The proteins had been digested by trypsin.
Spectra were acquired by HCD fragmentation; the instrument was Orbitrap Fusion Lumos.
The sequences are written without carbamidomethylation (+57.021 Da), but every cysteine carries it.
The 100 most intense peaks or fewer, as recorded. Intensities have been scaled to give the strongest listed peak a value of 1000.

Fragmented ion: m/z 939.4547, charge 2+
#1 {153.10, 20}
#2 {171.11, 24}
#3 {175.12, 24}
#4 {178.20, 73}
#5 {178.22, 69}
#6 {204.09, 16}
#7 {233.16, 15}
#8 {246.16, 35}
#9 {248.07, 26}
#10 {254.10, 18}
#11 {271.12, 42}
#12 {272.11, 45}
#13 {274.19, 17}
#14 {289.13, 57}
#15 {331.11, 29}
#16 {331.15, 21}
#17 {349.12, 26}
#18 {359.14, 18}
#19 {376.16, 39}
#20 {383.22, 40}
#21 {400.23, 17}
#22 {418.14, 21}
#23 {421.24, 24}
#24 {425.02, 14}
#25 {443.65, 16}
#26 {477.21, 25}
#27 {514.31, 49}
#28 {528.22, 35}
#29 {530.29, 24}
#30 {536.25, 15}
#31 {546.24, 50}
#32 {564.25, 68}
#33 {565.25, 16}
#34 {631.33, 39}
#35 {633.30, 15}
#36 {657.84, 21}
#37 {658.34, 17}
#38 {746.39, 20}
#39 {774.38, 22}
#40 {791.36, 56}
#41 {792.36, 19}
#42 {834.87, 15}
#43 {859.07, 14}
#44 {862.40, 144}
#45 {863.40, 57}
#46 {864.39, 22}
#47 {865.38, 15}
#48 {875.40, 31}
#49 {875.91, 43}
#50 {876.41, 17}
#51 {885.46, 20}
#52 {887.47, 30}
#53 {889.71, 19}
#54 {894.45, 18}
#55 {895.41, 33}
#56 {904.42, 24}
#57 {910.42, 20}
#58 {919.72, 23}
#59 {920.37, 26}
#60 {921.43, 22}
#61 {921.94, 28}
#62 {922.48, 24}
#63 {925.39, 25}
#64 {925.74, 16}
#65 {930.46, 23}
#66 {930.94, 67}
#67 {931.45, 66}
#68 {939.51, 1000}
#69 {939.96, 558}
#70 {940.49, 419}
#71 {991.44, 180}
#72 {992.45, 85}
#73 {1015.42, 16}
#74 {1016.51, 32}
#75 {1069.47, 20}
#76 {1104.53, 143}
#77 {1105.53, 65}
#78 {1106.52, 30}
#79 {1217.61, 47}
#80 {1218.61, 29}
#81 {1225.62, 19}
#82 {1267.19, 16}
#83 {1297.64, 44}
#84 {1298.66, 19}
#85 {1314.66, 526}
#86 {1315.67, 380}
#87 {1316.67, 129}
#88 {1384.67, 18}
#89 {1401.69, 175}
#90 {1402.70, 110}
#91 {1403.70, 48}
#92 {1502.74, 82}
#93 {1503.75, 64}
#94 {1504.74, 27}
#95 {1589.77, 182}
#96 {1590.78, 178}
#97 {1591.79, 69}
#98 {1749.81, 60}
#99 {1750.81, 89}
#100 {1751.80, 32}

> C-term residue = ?
A, alanine.

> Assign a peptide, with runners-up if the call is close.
{"KCSTSPLLEACTFHRA": "99%"}

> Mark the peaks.
246.16 → y2
248.07 → int CS
271.12 → b2-H2O
272.11 → b2-NH3
289.13 → b2
331.11 → int CST-H2O
349.12 → int CST
359.14 → b3-NH3
376.16 → b3
383.22 → y3
477.21 → b4
530.29 → y4
536.25 → a5
546.24 → b5-H2O
564.25 → b5
565.25 → b5 M+1
631.33 → y5
657.84 → y11^2+
658.34 → y11^2+ M+1
746.39 → a7
774.38 → b7
791.36 → y6
792.36 → y6 M+1
862.40 → y7
863.40 → y7 M+1
875.40 → y15^2+
887.47 → b8
930.46 → prec-H2O^2+
930.94 → prec-NH3^2+
931.45 → prec-NH3^2+ M+1
991.44 → y8
992.45 → y8 M+1
1016.51 → b9
1104.53 → y9
1105.53 → y9 M+1
1217.61 → y10
1218.61 → y10 M+1
1297.64 → y11-NH3
1314.66 → y11
1315.67 → y11 M+1
1316.67 → y11 M+2
1384.67 → y12-NH3
1401.69 → y12
1402.70 → y12 M+1
1403.70 → y12 M+2
1502.74 → y13
1503.75 → y13 M+1
1589.77 → y14
1590.78 → y14 M+1
1591.79 → y14 M+2
1749.81 → y15
1750.81 → y15 M+1
1751.80 → y15 M+2

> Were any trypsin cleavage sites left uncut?
The sequence shows 2: after K1 and R15.

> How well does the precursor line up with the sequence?
Theoretical m/z = 939.4535, thus error = +1.3 ppm.